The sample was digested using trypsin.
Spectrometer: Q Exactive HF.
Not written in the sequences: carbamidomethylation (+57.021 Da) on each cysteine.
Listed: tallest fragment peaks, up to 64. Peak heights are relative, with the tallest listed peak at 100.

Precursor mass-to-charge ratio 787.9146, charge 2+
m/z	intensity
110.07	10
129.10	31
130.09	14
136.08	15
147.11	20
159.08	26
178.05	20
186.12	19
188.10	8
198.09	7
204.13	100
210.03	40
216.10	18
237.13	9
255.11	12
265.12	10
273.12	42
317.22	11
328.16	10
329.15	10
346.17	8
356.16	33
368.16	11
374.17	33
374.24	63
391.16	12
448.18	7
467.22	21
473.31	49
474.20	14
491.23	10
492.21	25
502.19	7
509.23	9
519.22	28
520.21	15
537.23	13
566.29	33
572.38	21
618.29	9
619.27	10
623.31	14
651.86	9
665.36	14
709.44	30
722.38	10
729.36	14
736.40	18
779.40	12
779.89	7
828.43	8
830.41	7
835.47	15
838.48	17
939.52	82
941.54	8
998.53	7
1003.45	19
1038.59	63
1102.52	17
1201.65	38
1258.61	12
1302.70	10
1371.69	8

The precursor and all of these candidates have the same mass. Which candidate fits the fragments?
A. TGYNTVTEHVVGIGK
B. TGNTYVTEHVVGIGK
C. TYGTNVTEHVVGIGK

The answer is B.

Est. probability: 99%
Labelled peaks: 110.07 (imm H) | 129.10 (y1-H2O) | 130.09 (y1-NH3) | 136.08 (imm Y) | 147.11 (y1) | 159.08 (b2) | 186.12 (y2-H2O) | 188.10 (internal NT-CO) | 198.09 (internal NT-H2O) | 204.13 (y2) | 216.10 (internal NT) | 255.11 (b3-H2O) | 265.12 (internal TY) | 273.12 (b3) | 317.22 (y3) | 346.17 (a4) | 356.16 (b4-H2O) | 368.16 (internal TEH) | 374.17 (b4) | 374.24 (y4) | 467.22 (internal VTEH) | 473.31 (y5) | 509.23 (a5) | 519.22 (b5-H2O) | 537.23 (b5) | 572.38 (y6) | 618.29 (b6-H2O) | 619.27 (b6-NH3) | 651.86 (y12(2+)) | 709.44 (y7) | 779.40 (precursor-NH3(2+)) | 838.48 (y8) | 939.52 (y9) | 1003.45 (b9) | 1038.59 (y10) | 1102.52 (b10) | 1201.65 (y11) | 1258.61 (b12) | 1302.70 (y12) | 1371.69 (b13)